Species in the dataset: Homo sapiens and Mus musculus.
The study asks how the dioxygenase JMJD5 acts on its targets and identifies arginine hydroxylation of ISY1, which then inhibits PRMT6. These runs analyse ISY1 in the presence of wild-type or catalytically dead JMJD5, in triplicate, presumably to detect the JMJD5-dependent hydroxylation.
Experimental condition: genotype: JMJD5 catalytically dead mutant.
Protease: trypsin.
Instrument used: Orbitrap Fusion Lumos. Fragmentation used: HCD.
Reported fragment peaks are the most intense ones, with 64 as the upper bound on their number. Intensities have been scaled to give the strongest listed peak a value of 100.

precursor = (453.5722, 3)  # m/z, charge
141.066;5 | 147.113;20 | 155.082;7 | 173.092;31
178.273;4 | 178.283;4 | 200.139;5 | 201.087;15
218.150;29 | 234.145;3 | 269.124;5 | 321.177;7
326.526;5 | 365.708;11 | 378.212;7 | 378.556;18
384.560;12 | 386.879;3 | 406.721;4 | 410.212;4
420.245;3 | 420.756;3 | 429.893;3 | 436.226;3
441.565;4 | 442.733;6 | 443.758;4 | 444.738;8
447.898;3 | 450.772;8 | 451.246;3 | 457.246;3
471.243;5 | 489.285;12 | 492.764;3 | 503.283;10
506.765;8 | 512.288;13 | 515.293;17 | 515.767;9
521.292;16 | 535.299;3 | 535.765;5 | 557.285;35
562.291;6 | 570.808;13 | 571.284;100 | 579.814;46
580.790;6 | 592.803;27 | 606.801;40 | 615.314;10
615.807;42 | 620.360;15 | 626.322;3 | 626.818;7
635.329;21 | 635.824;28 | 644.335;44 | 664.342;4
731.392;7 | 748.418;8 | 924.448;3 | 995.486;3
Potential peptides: {"AEEERLRQEAK": "99%"}
PTMs: none
Monoisotopic mass: 1357.6950 Da
Precursor error: -0.2 ppm
Observed mass: 1357.695 Da
Residues the ladder does not order: R5-R7
Labelled peaks:
m/z 147.113: y1
m/z 218.150: y2
m/z 450.772: y7^2
m/z 515.293: y8^2
m/z 579.814: y9^2
m/z 386.879: y9^3
m/z 644.335: y10^2
m/z 429.893: y10^3
m/z 201.087: b2
m/z 442.733: b7^2
m/z 506.765: b8^2
m/z 571.284: b9^2
m/z 606.801: b10^2
m/z 200.139: y2-H2O
m/z 457.246: y4-H2O
m/z 570.808: y9-H2O^2
m/z 635.329: y10-H2O^2
m/z 635.824: y10-NH3^2
m/z 995.486: b8-NH3
m/z 173.092: a2
m/z 447.898: parent-NH3^3